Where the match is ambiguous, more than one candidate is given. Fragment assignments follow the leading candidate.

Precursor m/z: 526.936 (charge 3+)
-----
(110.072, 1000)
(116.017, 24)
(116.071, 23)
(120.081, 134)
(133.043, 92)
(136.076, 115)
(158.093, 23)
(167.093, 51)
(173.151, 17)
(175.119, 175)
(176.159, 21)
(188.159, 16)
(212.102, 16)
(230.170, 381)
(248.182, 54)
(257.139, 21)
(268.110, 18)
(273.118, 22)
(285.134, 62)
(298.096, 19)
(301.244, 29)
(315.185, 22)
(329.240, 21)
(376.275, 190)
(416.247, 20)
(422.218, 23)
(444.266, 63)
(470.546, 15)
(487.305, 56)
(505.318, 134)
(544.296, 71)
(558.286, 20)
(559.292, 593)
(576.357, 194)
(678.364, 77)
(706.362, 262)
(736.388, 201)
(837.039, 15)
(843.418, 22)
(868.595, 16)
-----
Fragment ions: 376.275 -> y1 | 505.318 -> y2 | 576.357 -> y3 | 736.388 -> y4 | 329.240 -> b1 | 444.266 -> b2 | 559.292 -> b3 | 706.362 -> b4 | 843.418 -> b5 | 422.218 -> b5 2+ | 487.305 -> y2-H2O | 301.244 -> a1 | 678.364 -> a4 | 257.139 -> FH-CO internal | 285.134 -> FH internal | 298.096 -> HC(+57.02) internal | 110.072 -> imm H | 120.081 -> imm F | 133.043 -> imm C(cam) | 230.170 -> cleaved tag
Candidates, best first:
1) (+229.16)-VDDFHC(+57.02)AEK(+229.16) - 99%
Formula: C63[13C]8H109N15[15N]2O21S
Calculated monoisotopic mass: 1577.7914 Da
Intensity explained: 83%
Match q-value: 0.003
Protein match: Dual specificity testis-specific protein kinase 1 (TESK1, Q15569)
Protein positions: 54-62
Precursor neutral mass: 1577.786 Da

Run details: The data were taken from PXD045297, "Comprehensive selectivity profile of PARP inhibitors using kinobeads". Source organism: Homo sapiens. Conditions of this sample: material: lysate mix of HEK293, K-562, HepG2 cells and placenta; method: kinobeads pull-down, TMT labelled. The protease here was trypsin.